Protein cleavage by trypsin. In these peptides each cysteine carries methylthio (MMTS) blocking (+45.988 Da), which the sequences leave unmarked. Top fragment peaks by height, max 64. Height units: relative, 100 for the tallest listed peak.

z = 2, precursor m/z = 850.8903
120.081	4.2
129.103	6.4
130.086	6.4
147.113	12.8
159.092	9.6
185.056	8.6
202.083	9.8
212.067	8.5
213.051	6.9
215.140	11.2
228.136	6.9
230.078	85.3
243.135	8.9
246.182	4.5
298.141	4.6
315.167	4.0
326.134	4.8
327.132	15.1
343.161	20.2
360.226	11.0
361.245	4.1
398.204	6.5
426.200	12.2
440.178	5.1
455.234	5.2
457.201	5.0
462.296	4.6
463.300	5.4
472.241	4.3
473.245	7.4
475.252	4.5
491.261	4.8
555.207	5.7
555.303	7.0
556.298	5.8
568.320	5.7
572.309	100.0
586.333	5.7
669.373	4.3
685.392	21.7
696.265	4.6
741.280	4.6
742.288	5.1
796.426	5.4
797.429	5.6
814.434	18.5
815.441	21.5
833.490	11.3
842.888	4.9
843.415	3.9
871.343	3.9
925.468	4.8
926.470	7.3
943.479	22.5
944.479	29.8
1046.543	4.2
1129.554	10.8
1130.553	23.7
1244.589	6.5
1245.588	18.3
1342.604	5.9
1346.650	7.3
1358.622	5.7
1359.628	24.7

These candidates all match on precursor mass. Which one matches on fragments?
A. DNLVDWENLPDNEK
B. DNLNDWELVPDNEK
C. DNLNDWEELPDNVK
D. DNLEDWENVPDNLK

Result: C, DNLNDWEELPDNVK.

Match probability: 0.99
Identified fragments: 129.103 y1-H2O, 130.086 y1-NH3, 147.113 y1, 159.092 imm W, 202.083 a2, 212.067 b2-H2O, 213.051 b2-NH3, 215.140 int(EL-CO), 228.136 int(NL), 230.078 b2, 243.135 int(EL), 246.182 y2, 315.167 a3, 326.134 b3-NH3, 327.132 int(PDN), 343.161 b3, 360.226 y3, 426.200 int(PDNV), 440.178 b4-NH3, 457.201 b4, 472.241 y8++, 475.252 y4, 555.207 b5-NH3, 572.309 y5, 685.392 y6, 741.280 b6-NH3, 796.426 y7-H2O, 797.429 y7-H2O 13C, 814.434 y7, 925.468 y8-H2O, 943.479 y8, 1129.554 y9, 1244.589 y10, 1358.622 y11